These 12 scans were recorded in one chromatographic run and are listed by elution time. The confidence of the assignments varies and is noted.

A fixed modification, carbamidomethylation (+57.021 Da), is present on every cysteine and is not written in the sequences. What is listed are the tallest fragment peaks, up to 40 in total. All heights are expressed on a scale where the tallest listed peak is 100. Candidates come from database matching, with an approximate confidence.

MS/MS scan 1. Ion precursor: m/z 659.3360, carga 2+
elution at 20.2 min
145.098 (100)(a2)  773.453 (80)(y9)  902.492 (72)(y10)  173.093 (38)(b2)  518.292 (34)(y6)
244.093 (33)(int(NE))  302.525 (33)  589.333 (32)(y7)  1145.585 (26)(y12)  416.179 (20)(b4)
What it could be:
* TANEELAAAGTAAK - 90%
Matched intensity: 93%
Order not shown by the fragments: T1-A2, N3-E4, L6-A7, A9-K14

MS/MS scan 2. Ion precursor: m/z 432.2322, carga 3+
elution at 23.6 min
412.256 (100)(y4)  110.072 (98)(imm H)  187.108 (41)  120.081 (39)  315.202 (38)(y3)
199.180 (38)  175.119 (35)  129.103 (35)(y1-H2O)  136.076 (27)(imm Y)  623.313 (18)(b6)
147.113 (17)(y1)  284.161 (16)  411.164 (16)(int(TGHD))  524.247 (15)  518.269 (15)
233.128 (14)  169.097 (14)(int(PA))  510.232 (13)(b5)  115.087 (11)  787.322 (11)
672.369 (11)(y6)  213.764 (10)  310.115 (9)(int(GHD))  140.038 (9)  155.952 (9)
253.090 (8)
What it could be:
* VTGHDIPYPPAK - 90%
Matched intensity: 59%
Order not shown by the fragments: V1-D5, P7-Y8, P10-A11

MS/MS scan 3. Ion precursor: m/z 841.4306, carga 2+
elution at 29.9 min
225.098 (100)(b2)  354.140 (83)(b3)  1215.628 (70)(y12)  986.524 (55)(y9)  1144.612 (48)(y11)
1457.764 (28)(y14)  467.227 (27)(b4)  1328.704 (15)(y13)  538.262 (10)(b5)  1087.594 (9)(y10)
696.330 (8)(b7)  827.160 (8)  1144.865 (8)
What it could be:
* SHEIAGTPTVEINGTR - 90%
Matched intensity: 97%
Order not shown by the fragments: S1-H2, P8-R16

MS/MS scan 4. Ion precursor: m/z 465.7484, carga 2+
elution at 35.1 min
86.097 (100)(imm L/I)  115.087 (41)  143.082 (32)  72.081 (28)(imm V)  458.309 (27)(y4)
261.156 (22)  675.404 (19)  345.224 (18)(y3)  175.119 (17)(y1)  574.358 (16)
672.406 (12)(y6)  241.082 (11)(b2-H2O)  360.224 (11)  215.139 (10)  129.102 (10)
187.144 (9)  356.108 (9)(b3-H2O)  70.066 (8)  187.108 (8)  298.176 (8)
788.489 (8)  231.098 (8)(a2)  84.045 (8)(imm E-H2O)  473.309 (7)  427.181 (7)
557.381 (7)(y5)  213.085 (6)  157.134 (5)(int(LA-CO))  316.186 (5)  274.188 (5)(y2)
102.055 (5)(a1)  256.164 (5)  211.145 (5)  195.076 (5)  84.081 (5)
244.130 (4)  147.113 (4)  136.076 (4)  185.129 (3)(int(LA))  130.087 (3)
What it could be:
* EEDVLAVR - 99%
Matched intensity: 50%
Order not shown by the fragments: none
Likely co-fragmented peptide: AALTTLVNK (2+), giving b2 143.082, y1 147.113, b3 256.164, y2 261.156, y3 360.224, y4 473.309, y5 574.358, y6 675.404, y7 788.489

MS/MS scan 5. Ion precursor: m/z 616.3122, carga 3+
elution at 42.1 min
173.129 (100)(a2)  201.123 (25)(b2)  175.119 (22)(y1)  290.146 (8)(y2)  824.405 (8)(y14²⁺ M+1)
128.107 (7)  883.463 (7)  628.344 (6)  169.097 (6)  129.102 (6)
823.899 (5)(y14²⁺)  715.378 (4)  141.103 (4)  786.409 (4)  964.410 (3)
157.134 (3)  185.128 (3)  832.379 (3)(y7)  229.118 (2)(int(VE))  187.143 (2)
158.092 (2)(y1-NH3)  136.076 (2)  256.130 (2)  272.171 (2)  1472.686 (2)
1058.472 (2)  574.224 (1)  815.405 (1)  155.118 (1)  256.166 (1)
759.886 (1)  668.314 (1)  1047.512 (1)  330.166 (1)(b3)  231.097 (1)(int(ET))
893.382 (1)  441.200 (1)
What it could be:
* TVETLDISRGEINEDR - 90%
Matched intensity: 69%
Order not shown by the fragments: T1-V2, T4-R9, G10-E14

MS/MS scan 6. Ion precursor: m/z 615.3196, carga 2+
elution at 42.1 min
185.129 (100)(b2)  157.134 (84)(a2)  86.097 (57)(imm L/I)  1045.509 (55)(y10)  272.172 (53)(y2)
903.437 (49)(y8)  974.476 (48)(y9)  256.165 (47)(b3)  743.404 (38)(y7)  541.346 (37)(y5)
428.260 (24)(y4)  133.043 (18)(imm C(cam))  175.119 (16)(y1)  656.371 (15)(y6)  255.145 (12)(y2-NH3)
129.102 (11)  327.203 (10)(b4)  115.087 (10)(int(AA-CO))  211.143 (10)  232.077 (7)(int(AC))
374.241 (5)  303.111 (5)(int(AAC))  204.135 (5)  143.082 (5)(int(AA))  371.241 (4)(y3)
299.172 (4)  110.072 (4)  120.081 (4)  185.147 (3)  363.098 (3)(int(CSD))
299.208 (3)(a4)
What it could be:
* ALAACSDLGVPR - 99%
Matched intensity: 94%
Order not shown by the fragments: A1-L2

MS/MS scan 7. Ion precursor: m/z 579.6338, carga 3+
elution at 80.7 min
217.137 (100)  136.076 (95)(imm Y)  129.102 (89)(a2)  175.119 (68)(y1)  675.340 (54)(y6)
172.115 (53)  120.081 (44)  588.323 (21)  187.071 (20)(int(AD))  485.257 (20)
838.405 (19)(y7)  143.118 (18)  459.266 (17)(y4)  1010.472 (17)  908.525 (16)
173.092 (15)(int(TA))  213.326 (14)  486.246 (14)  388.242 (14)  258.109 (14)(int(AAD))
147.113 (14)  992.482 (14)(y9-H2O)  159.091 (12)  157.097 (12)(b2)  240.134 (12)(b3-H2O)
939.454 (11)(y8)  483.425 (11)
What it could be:
* GVTAADVIATYSEGNLR - 90%
Matched intensity: 54%
Order not shown by the fragments: G1-V2, T3-A9, S12-E13, G14-L16

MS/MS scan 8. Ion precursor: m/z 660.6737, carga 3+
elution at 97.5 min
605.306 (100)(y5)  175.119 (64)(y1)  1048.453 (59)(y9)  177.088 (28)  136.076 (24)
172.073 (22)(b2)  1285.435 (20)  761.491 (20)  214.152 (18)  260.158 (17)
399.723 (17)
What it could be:
* GNPPLLINLPDACPFADR - 60%

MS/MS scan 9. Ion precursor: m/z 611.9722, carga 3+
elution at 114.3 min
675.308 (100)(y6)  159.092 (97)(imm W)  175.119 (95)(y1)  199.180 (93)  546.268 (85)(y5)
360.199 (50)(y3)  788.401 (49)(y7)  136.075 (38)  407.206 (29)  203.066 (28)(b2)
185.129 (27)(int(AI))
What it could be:
* SDWTSTAIALLEADANR - 90%
Matched intensity: 77%
Order not shown by the fragments: S1-D2, W3-L10, A13-D14, A15-N16

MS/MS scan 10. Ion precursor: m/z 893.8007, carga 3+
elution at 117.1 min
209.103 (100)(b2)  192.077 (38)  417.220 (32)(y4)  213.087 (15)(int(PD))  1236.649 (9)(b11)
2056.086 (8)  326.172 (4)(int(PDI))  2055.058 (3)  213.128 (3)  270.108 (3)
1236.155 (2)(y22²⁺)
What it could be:
* AHPDIFNSLLQILEEGRLTDGQGR - 60%

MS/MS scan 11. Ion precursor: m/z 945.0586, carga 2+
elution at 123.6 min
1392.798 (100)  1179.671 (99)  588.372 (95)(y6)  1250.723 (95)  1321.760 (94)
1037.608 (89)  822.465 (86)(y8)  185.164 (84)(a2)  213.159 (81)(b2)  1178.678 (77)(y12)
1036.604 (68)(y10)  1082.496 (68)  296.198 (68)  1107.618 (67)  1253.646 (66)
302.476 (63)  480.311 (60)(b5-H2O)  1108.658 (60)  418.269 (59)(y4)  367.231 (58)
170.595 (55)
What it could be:
* LVLTAAAAAATLYAGILGTK - 90%
Matched intensity: 38%
Order not shown by the fragments: L1-V2, L3-A8, T11-L12, Y13-A14, G15-I16, L17-K20

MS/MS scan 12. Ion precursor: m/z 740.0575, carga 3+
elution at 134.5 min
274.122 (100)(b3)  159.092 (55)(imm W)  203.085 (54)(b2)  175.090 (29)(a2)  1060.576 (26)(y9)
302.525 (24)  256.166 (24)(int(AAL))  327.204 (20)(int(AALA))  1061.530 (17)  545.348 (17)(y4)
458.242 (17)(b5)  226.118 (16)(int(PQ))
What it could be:
* MAALAPQGFSLATDVAEWLVK - 90%
Matched intensity: 90%
Order not shown by the fragments: M1-A2, L4-A5, P6-A12, T13-E17, W18-K21

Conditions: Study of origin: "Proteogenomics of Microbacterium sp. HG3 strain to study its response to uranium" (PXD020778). Source organism: Microbacterium sp. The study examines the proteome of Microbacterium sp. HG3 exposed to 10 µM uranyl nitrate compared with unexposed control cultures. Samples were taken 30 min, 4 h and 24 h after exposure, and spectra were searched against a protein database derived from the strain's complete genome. Experimental condition: strain: HG3. Peptides were produced with trypsin as the protease. The peptides were measured on Q Exactive HF.